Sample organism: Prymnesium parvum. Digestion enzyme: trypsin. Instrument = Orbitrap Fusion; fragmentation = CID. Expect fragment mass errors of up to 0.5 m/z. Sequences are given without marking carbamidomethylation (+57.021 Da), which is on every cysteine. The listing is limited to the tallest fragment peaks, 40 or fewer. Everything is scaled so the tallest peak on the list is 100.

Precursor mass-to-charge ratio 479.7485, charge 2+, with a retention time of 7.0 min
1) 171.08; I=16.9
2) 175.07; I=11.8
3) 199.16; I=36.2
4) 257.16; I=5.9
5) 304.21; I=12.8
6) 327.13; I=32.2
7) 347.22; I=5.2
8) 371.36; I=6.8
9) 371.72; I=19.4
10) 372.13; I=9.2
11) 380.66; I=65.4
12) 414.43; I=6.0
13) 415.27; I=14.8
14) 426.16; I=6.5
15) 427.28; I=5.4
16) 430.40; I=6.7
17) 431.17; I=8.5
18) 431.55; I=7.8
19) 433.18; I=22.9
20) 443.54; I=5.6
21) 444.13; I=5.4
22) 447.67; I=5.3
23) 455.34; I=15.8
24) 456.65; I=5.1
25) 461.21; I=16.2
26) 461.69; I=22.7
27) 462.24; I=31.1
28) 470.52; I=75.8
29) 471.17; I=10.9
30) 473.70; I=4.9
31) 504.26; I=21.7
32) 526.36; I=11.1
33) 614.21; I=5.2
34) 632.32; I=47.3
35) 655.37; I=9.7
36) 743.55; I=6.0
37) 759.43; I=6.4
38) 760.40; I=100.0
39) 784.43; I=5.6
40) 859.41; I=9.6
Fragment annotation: 171.08 [a2], 175.07 [y1], 199.16 [b2], 304.21 [y2], 327.13 [b3], 371.72 [y6-H2O^2], 380.66 [y6^2], 415.27 [y3-H2O], 430.40 [y7^2], 433.18 [y3], 455.34 [b4], 470.52 [p-H2O^2], 504.26 [y4], 526.36 [b5], 614.21 [y5-H2O], 632.32 [y5], 655.37 [b6], 760.40 [y6], 784.43 [b7], 859.41 [y7]
Top hit: VVQQAEER
Confidence: very high, 99%
Next best: none
Mods: none; Monoisotopic mass: 957.4880 Da; Mass error: -5.7 ppm; Intensity explained: 75%; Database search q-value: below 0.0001; Observed mass: 957.482 Da